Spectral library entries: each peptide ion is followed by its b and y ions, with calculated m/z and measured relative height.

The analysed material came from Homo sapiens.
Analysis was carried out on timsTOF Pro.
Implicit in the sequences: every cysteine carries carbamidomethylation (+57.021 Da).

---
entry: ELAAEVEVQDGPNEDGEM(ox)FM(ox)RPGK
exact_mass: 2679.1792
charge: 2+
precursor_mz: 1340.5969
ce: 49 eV
mz: [514.251, 613.319, 742.362, 841.430, 1084.491, 1084.516, 1596.678]
intensity: [56, 62, 34, 100, 36, 61, 38]
label: ["b5", "b6", "b7", "b8", "y9", "b10", "y14"]

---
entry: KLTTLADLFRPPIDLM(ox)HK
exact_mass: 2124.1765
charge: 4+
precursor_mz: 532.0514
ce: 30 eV
mz: [284.172, 343.234, 431.207, 444.282, 544.291, 557.366, 561.808, 580.345, 628.403, 628.872, 635.342, 659.318, 677.398, 691.884, 743.430, 749.398, 772.402, 784.916, 841.458, 869.455, 966.508]
intensity: [16, 34, 25, 41, 56, 53, 31, 100, 15, 21, 36, 14, 22, 13, 25, 36, 32, 19, 9, 11, 13]
label: ["y2", "b3", "y3", "b4", "y4", "b5", "y9++", "b10++", "b6", "b11++", "y10++", "y5", "b12++", "y11++", "b7", "y12++", "y6", "y13++", "y14++", "y7", "y8"]

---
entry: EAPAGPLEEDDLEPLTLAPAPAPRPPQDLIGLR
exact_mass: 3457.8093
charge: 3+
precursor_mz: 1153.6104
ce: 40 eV
mz: [369.177, 523.251, 571.393, 636.335, 715.417, 765.378, 799.462, 834.981, 891.523, 894.420, 942.047, 1009.447, 1047.115, 1111.636, 1225.692, 1283.205, 1412.248]
intensity: [38, 24, 23, 24, 38, 35, 29, 55, 84, 37, 100, 25, 88, 20, 41, 50, 71]
label: ["b4", "b6", "y5", "b7", "y13++", "b8", "y15++", "y16++", "y17++", "b9", "y18++", "b10", "y20++", "y21++", "y23++", "y24++", "y26++"]